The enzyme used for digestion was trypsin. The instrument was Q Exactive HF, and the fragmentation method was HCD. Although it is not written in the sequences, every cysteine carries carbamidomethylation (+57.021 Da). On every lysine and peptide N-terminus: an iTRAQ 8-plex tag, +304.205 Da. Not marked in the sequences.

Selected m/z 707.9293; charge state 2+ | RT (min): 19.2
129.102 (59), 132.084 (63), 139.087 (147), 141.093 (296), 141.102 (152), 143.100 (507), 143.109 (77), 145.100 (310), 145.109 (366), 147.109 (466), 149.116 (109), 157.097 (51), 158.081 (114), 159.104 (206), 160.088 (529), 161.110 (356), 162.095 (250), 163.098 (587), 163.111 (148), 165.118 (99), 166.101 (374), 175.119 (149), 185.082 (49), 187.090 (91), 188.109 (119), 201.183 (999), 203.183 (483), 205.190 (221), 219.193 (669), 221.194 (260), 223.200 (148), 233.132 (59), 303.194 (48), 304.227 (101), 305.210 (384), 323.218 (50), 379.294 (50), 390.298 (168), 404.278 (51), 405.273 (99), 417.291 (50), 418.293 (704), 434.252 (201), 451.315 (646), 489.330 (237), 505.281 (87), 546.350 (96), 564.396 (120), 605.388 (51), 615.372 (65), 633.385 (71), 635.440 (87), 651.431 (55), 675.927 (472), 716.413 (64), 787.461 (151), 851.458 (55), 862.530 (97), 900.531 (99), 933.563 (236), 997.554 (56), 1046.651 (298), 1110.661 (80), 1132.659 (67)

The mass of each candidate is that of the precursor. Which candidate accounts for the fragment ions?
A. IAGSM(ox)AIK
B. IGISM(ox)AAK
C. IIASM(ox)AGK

Final answer: A, IAGSM(ox)AIK. How many b and y ions match? 9 for A, 3 for B and 3 for C.

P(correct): 0.99
Ions assigned: {"intact tag": 305.210, "a1": 390.298, "b1": 418.293, "y1": 451.315, "b2": 489.330, "b3": 546.350, "y2": 564.396, "a4": 605.388, "b4-H2O": 615.372, "b4": 633.385, "y3": 635.440, "prec-CH4SO^2": 675.927, "b5-CH4SO": 716.413, "b6": 851.458, "y7-CH4SO": 933.563, "y7": 997.554}